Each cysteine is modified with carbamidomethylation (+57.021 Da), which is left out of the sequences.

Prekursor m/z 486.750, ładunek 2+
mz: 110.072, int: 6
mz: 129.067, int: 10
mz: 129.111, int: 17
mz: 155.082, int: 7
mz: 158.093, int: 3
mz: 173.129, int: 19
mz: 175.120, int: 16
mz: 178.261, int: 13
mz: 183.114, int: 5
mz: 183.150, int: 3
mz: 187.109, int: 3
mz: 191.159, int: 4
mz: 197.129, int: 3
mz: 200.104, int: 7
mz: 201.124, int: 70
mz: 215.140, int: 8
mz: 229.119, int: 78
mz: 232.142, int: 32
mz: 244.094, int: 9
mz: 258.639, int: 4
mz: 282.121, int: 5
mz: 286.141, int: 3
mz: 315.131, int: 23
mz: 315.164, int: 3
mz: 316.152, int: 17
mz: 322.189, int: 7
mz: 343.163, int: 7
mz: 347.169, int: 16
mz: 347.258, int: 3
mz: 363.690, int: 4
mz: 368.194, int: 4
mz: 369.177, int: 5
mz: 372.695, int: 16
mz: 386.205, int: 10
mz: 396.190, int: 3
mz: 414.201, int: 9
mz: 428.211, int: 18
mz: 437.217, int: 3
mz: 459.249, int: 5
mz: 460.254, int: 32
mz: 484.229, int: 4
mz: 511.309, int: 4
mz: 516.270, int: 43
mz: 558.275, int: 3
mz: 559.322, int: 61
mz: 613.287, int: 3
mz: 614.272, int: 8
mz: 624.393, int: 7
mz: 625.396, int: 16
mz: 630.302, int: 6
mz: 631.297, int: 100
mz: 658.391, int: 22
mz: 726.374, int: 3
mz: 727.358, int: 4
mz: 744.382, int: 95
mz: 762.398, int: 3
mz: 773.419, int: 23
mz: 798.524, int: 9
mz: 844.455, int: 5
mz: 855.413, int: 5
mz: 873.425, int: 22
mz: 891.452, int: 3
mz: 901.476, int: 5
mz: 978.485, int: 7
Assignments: y1 (175.120) | y2 (322.189) | y3 (459.249) | y4 (516.270) | y4^2+ (258.639) | y5 (631.297) | y5^2+ (316.152) | y6 (744.382) | y6^2+ (372.695) | y7 (873.425) | y7^2+ (437.217) | b2 (229.119) | y1-NH3 (158.093) | y5-H2O (613.287) | y5-NH3 (614.272) | y6-H2O (726.374) | y6-NH3 (727.358) | y6-H2O^2+ (363.690) | y7-H2O (855.413) | y7-H2O^2+ (428.211) | a2 (201.124) | int. IDG (286.141) | H immonium (110.072)
Peptide call: VEIDGHFR
Probability correct: 0.99
PTMs: none
Share of listed intensity explained: 55%
Bond coverage: 7 of 7
Source protein: Dihydrolipoyl dehydrogenase (NXC12_CH04037, A0AAN1BKE9)
Residues: 297-304
Measured neutral mass: 971.485 Da

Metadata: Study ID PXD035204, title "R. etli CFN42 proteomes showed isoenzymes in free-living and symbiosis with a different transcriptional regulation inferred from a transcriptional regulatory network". The origin of the sample is Rhizobium etli CFN 42. Sample conditions: strain: CFN42; material: bacteroids from root nodules; setting: symbiosis with Phaseolus vulgaris; time: 18 days post-inoculation. Digestion enzyme: trypsin. MS/MS on LTQ, fragmentation by HCD.